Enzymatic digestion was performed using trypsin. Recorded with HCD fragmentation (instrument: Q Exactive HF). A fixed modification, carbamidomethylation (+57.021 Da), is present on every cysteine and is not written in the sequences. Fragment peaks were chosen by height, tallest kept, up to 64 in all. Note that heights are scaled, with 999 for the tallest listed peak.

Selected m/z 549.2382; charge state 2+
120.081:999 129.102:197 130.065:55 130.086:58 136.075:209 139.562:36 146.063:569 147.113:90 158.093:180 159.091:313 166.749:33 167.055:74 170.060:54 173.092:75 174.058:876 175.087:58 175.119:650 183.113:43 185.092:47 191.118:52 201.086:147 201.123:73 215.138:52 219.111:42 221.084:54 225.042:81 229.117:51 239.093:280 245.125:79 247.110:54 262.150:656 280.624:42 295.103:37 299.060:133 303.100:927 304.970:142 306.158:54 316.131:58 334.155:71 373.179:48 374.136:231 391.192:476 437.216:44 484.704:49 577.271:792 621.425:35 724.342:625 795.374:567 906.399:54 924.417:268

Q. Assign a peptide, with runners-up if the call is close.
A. (+42.01)-MEAFWESR (confident)

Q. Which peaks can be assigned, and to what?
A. {"imm(F)": 120.081, "a1": 146.063, "y1-NH3": 158.093, "imm(W)": 159.091, "int(EA-CO)": 173.092, "b1": 174.058, "y1": 175.119, "int(AF-CO)": 191.118, "int(EA)": 201.086, "int(AF)": 219.111, "y2-NH3": 245.125, "y2": 262.150, "y4-NH3^2+": 280.624, "b2": 303.100, "int(FW-CO)": 306.158, "int(WE)": 316.131, "int(FW)": 334.155, "y3-H2O": 373.179, "b3": 374.136, "y3": 391.192, "y4": 577.271, "y5": 724.342, "y6": 795.374, "y7-H2O": 906.399, "y7": 924.417}

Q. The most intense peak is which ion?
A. At m/z 120.081 the ion is imm(F), which denotes the immonium ion of phenylalanine.